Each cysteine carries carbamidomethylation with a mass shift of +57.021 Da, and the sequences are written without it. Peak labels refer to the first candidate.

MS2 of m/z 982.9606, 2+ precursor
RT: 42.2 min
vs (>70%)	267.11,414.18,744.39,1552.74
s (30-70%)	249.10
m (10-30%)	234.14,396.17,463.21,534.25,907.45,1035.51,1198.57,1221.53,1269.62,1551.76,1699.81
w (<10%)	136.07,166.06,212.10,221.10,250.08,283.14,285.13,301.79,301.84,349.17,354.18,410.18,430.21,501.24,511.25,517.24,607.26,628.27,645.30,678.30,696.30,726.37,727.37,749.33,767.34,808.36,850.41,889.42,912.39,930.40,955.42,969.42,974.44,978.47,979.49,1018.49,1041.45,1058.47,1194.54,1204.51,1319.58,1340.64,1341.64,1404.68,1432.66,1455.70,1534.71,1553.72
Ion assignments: 234.14 is y2+; 349.17 is y3+; 463.21 is y4+; 534.25 is y5+; 744.39 is y7+; 907.45 is y8+; 1035.51 is y10+; 1198.57 is y11+; 1269.62 is y12+; 1340.64 is y13+; 267.11 is b2+; 414.18 is b3+; 696.30 is b6+; 767.34 is b7+; 930.40 is b8+; 1058.47 is b10+; 1221.53 is b11+; 726.37 is y7-H2O+; 727.37 is y7-NH3+; 1018.49 is y10-NH3+; 1534.71 is y15-NH3+; 249.10 is b2-H2O+; 396.17 is b3-H2O+; 607.26 is b5-H2O+; 678.30 is b6-H2O+; 749.33 is b7-H2O+; 912.39 is b8-H2O+; 969.42 is b9-H2O+; 1204.51 is b11-NH3+; 974.44 is prec-NH3++; 212.10 is internal PN; 283.14 is internal PNA; 285.13 is internal HF; 354.18 is internal PNAA; 430.21 is internal FPNA; 511.25 is internal PIAND; 517.24 is internal PNAAY; 136.07 is Imm-Y; 1341.64 is y13+ 13C
Possible identities:
#1 EHFPNAAYGAYPIANDSK 0.99
Monoisotopic mass: 1963.9064 Da | Measured neutral mass: 1963.907 Da | Order not shown by the fragments: E1-H2, P4-N5, G9-A10, P12-I13, S17-K18

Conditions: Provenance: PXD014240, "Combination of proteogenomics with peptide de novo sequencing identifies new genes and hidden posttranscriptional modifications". Origin (species): Sordaria macrospora. Sample details: strain: R19027 (wild type); genotype: wild type; genome: PRJNA391581; material: mycelium; time: 7 days; medium: BMM liquid medium; method: trypsin digestion, pH 8. The sample was digested using trypsin.